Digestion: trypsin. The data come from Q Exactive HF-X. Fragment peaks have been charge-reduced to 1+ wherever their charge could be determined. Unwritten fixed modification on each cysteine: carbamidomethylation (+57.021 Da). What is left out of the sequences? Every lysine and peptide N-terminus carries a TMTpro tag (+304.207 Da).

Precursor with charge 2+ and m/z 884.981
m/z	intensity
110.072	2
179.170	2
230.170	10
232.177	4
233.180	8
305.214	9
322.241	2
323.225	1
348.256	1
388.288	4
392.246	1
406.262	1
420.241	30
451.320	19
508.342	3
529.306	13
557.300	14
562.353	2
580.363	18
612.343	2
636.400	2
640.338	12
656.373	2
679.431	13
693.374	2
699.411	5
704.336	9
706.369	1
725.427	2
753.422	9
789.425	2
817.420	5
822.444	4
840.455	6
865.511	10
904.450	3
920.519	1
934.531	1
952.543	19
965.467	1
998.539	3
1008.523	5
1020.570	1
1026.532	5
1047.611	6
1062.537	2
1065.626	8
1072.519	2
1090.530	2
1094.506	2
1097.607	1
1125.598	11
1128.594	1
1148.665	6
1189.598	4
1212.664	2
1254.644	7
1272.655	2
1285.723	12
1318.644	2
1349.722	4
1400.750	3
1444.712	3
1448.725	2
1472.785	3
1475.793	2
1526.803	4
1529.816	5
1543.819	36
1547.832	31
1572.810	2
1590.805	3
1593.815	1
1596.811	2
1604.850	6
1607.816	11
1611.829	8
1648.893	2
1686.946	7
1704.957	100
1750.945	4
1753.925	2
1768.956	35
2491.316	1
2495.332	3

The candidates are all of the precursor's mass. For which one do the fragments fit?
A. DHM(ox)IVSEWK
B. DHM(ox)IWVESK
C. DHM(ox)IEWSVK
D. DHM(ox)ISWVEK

Result: D, DHM(ox)ISWVEK. Counting the matched b and y ions gives 10 for A, 10 for B, 10 for C and 16 for D.

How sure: 99%
Explained peaks: 110.072 (H immonium); 305.214 (whole tag); 392.246 (a1); 420.241 (b1); 451.320 (y1); 529.306 (a2); 557.300 (b2); 562.353 (y2-H2O); 580.363 (y2); 640.338 (b3-CH4SO); 679.431 (y3); 704.336 (b3); 753.422 (b4-CH4SO); 789.425 (a4); 817.420 (b4); 840.455 (b5-CH4SO); 865.511 (y4); 904.450 (b5); 934.531 (y5-H2O); 952.543 (y5); 1026.532 (b6-CH4SO); 1047.611 (y6-H2O); 1062.537 (a6); 1065.626 (y6); 1072.519 (b6-H2O); 1090.530 (b6); 1125.598 (b7-CH4SO); 1148.665 (y7-CH4SO); 1189.598 (b7); 1212.664 (y7); 1254.644 (b8-CH4SO); 1285.723 (y8-CH4SO); 1318.644 (b8); 1349.722 (y8); 1768.956 (parent)